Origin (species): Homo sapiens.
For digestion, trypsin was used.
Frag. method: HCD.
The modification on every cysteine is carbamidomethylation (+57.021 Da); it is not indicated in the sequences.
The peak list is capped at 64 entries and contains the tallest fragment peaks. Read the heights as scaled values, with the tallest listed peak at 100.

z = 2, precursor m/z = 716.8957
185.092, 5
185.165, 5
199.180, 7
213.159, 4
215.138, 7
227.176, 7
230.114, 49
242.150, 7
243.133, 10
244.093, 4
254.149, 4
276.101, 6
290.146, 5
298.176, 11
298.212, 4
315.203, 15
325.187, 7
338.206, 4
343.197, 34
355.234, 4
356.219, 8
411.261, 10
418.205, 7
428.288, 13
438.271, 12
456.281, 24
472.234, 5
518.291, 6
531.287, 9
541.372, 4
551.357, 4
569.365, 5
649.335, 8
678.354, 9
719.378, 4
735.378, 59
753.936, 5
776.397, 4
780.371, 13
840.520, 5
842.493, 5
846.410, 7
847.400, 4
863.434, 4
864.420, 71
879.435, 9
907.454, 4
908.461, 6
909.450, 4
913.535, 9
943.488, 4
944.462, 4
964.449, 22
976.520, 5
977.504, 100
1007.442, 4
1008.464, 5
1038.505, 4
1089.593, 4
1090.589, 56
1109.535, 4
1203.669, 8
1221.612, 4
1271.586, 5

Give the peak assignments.
- 199.180: int. LL-CO
- 215.138: int. LQ(+0.98)-CO
- 227.176: int. LL
- 230.114: b3
- 242.150: int. IQ
- 243.133: int. LQ(+0.98)
- 244.093: int. QD
- 290.146: y2
- 298.212: int. ALL
- 315.203: a4
- 325.187: b4-H2O
- 343.197: b4
- 355.234: int. GALL
- 356.219: int. LLQ(+0.98)
- 418.205: y3
- 428.288: a5
- 438.271: b5-H2O
- 456.281: b5
- 531.287: y4
- 541.372: a6
- 551.357: b6-H2O
- 569.365: b6
- 678.354: y5
- 735.378: y6
- 846.410: y7-H2O
- 847.400: y7-NH3
- 864.420: y7
- 977.504: y8
- 1090.589: y9
- 1203.669: y10

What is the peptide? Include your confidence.
TGALLLQ(+0.98)GFIQDR
Certainty: 0.99
Other possibilities: -

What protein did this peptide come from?
Apoptosis regulator BAX (BAX, Q07812), residues 22 to 34.

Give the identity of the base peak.
For m/z 977.504, the assignment is y8: the last 8 residues (LQGFIQDR), charge 1+.

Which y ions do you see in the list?
y2, y3, y4, y5, y6, y7, y8, y9 and y10.

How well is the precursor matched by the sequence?
Calc. m/z 716.8934, error +3.3 ppm.